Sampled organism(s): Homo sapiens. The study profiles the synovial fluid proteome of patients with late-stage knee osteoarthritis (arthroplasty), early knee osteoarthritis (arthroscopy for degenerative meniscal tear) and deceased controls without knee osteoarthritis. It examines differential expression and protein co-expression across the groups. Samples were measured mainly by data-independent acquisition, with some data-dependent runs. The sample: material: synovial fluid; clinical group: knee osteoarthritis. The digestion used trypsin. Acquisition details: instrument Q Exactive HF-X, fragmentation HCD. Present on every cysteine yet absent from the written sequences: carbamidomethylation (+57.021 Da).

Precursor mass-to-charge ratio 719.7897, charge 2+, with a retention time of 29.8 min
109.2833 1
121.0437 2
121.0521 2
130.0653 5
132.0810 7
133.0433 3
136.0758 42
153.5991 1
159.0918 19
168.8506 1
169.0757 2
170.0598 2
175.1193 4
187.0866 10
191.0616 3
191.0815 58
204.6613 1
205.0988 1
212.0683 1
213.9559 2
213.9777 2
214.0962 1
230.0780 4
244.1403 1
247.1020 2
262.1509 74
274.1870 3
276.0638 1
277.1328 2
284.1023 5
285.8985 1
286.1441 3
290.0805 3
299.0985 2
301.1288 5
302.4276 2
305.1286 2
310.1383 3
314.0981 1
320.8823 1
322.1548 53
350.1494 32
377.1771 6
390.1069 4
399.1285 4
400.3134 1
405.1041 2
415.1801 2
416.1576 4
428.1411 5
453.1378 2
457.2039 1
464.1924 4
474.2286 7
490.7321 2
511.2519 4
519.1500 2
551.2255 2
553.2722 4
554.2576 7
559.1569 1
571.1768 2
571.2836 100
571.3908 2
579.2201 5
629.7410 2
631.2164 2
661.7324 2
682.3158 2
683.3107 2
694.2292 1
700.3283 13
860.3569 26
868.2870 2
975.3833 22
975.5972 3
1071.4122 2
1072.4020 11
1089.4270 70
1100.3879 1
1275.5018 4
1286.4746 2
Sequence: YWNDCEPPDSR
Probability correct: 0.99
Modified residues: only the fixed ones
Chemical formula: C61H83N17O22S
Monoisotopic mass: 1437.5619 Da
Share of listed intensity explained: 77%
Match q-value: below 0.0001
Organism: Homo sapiens
Residues whose order the peaks leave open: none
Annotated peaks: 175.1193 y1; 262.1509 y2; 377.1771 y3; 474.2286 y4; 571.2836 y5; 286.1441 y5(2+); 700.3283 y6; 860.3569 y7; 975.3833 y8; 1089.4270 y9; 1275.5018 y10; 350.1494 b2; 464.1924 b3; 579.2201 b4; 868.2870 b6; 244.1403 y2-H2O; 457.2039 y4-NH3; 553.2722 y5-H2O; 554.2576 y5-NH3; 682.3158 y6-H2O; 1071.4122 y9-H2O; 1072.4020 y9-NH3; 629.7410 y10-NH3(2+); 322.1548 a2; 551.2255 a4; 230.0780 int ND; 276.0638 int DC; 290.0805 int CE; 301.1288 int WN; 310.1383 int PPD; 390.1069 int NDC; 405.1041 int DCE; 416.1576 int WND; 519.1500 int NDCE; 133.0433 imm. C(cam); 136.0758 imm. Y; 159.0918 imm. W